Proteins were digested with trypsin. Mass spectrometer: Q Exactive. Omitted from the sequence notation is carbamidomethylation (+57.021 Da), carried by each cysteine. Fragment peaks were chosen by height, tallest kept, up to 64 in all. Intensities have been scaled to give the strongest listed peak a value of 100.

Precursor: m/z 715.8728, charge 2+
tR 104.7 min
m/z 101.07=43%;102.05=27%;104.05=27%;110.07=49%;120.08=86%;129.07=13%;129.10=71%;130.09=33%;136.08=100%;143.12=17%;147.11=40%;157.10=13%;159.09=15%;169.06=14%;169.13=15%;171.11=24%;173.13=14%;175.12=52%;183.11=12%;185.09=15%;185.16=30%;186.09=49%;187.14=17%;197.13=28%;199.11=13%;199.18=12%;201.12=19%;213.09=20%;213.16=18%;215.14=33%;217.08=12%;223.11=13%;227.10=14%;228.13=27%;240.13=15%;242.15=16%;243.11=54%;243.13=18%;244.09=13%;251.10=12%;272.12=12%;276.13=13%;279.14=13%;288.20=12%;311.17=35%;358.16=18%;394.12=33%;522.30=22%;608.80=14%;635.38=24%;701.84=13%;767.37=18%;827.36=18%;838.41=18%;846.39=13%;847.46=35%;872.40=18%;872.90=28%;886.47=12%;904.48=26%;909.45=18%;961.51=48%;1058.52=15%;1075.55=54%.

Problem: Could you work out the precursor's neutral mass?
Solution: 1429.731 Da = 2 × (m/z − 1.00728).

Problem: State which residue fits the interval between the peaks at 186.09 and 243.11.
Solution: Taking the difference yields 57.02, in agreement with glycine (G), residue mass 57.02.

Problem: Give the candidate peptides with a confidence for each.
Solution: ANGLNGGPDISFLR (prob. 99%)

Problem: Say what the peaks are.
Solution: 120.08 F immonium, 169.06 b2-NH3+, 175.12 y1+, 186.09 b2+, 243.11 b3+, 288.20 y2+, 522.30 y4+, 635.38 y5+, 847.46 y7+, 886.47 y8-H2O+, 904.48 y8+, 961.51 y9+, 1058.52 y10-NH3+, 1075.55 y10+